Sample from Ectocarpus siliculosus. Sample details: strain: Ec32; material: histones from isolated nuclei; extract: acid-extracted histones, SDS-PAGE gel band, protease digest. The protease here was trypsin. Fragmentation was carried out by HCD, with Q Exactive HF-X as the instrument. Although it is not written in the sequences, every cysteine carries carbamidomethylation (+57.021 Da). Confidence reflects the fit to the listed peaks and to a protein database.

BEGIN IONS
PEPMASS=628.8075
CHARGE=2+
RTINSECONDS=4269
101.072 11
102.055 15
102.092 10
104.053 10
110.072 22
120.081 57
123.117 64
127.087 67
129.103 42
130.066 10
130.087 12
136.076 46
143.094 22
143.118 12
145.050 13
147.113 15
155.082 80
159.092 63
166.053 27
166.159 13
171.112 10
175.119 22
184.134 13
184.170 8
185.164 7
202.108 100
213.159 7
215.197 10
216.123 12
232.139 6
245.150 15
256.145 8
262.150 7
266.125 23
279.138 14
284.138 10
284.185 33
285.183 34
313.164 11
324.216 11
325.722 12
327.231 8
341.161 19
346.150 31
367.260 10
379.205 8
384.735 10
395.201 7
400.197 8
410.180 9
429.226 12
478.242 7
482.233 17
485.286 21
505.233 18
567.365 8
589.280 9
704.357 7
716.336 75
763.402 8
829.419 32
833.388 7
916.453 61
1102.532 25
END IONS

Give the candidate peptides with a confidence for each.
GPWSLSFSYGR (prob. 0.99)

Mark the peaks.
y1 175.119; y2 232.139; y3 395.201; y4 482.233; y6 716.336; y7 829.419; y8 916.453; y9 1102.532; b2 155.082; b3 341.161; b4-18 410.180; a2 127.087; a3 313.164; internal PW-28 256.145; internal PW 284.138; immonium F 120.081; immonium Y 136.076; immonium W 159.092